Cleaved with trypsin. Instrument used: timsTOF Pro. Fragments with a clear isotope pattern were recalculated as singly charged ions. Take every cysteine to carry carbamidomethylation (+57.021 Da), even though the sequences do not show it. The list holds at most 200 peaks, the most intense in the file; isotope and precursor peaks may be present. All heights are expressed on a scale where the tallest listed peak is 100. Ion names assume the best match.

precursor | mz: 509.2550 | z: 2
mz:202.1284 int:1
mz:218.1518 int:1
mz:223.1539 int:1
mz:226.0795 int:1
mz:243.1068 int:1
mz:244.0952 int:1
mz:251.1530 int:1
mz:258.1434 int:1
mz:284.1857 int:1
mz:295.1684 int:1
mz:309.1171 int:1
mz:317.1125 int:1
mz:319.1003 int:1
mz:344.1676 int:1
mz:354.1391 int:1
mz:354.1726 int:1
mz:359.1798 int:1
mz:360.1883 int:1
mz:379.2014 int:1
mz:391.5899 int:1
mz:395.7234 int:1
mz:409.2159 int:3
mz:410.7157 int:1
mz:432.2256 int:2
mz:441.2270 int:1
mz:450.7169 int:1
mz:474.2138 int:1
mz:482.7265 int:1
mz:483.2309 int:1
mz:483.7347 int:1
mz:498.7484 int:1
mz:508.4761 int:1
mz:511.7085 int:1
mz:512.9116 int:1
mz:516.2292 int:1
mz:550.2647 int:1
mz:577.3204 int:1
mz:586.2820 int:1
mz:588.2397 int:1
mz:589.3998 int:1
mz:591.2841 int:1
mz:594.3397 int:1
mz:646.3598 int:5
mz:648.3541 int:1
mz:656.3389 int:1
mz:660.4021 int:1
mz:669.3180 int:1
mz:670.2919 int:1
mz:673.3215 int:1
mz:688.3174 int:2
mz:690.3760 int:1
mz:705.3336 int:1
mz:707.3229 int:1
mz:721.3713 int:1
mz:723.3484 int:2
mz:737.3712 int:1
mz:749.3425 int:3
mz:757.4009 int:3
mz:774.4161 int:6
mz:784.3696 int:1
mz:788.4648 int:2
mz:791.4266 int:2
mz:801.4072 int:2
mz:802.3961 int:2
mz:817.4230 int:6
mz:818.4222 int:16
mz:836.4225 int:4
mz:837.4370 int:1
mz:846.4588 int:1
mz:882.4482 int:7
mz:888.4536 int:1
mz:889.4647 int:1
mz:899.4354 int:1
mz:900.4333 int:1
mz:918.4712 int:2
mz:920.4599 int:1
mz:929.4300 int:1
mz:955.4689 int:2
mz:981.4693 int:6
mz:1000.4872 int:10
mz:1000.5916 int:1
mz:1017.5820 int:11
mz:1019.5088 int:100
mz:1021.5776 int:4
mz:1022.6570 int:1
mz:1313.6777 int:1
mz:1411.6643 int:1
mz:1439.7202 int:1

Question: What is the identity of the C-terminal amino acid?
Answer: Tyrosine (Y)

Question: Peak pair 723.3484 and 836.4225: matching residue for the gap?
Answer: Here the gap is 113.0741, a match for leucine or isoleucine (L/I) with its residue mass of 113.0841.

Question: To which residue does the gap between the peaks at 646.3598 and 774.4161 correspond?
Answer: The interval measures 128.0563 and matches glutamine (Q), residue mass 128.0586.

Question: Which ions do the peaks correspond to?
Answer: b2-H2O 226.0795, b2 244.0952, y2 295.1684, b3-H2O 354.1391, y5-NH3 2+ 379.2014, y3 432.2256, b4 586.2820, y4 646.3598, b5-H2O 705.3336, b5 723.3484, y5-NH3 757.4009, y5 774.4161, b6-H2O 818.4222, b6 836.4225, y6 888.4536

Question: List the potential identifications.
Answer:
* ENQK[hydroxyisobutyryl]HIY [high, 90%]

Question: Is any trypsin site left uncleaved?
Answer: Missed cleavages: none.

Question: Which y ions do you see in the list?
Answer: y2, y3, y4, y5 and y6.